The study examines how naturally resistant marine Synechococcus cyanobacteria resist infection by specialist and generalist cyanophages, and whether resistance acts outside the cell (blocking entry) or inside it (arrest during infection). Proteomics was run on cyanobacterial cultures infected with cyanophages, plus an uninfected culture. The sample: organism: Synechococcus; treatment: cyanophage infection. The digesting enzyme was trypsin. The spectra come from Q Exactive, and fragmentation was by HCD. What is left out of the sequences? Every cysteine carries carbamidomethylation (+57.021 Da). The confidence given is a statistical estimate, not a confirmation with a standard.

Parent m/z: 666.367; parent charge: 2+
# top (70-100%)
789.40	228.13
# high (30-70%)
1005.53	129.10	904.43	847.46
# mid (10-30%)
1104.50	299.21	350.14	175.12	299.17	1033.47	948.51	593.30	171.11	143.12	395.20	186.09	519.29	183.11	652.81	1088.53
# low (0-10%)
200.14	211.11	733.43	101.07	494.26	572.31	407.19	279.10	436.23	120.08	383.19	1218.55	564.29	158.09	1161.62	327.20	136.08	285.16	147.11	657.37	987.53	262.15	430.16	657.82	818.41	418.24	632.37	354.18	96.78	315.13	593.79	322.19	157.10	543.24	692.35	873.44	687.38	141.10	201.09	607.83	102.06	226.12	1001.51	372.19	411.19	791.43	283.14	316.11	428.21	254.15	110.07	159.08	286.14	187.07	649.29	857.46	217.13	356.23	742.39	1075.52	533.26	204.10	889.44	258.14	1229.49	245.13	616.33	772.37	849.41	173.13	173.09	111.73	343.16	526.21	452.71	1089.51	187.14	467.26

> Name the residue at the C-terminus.
Arginine, R.

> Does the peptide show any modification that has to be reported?
No.

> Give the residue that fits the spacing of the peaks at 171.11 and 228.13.
gap=57.02; residue=glycine (G); residue mass=57.02

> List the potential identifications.
- VAGVGTGGTITGVSR 0.99

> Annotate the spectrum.
y1 +R 175.12; y2 +S 262.15; y4 +GV 418.24; y5 +T 519.29; y6 +I 632.37; y9 +GGT 847.46; y10 +T 948.51; y11 +G 1005.53; y13 +GV 1161.62; b2 +VA 171.11; b3 +G 228.13; b4 +V 327.20; y1-17 158.09; y2-17 245.13; y11-18 987.53; y11-18^2+ 494.26; y13-18^2+ 572.31; y14-18^2+ 607.83; b6-18 467.26; a2 143.12; a3 200.14; a4 299.21; precursor-18^2+ 657.37; int. VGT 258.14; int. AGVG 285.16

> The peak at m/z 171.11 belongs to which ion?
For m/z 171.11, the assignment is b2: the first 2 residues (VA), charge 1+.

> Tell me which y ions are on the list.
y1, y2, y4, y5, y6, y9, y10, y11 and y13.